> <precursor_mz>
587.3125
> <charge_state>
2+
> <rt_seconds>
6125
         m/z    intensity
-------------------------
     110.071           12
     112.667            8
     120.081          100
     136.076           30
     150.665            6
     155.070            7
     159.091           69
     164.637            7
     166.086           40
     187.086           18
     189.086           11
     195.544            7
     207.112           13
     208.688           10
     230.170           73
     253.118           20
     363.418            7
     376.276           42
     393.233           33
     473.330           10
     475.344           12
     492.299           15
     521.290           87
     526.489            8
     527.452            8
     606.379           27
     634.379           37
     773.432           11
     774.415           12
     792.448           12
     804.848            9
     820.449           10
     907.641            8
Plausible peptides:
#1 (tmt)-YQIWTSF (99%)
Molecular formula: C55[13C]4H81N10[15N]O14
Monoisotopic mass: 1172.6069 Da
Explained intensity: 69%
Cleavages seen: 6 of 6
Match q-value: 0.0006
Order taken from the database: none
Fragment matches: 120.081 -> F immonium; 136.076 -> Y immonium; 159.091 -> W immonium; 166.086 -> y1; 189.086 -> int. TS; 230.170 -> tag ion; 253.118 -> y2; 393.233 -> b1; 521.290 -> b2; 606.379 -> a3; 634.379 -> b3; 820.449 -> b4

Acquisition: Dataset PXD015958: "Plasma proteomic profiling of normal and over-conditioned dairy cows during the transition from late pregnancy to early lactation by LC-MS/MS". The biological source of the sample is Bos taurus. Experimental condition: strain: Holstein; material: blood plasma. Cleaved with trypsin. Mass spectrometer: Q Exactive Plus.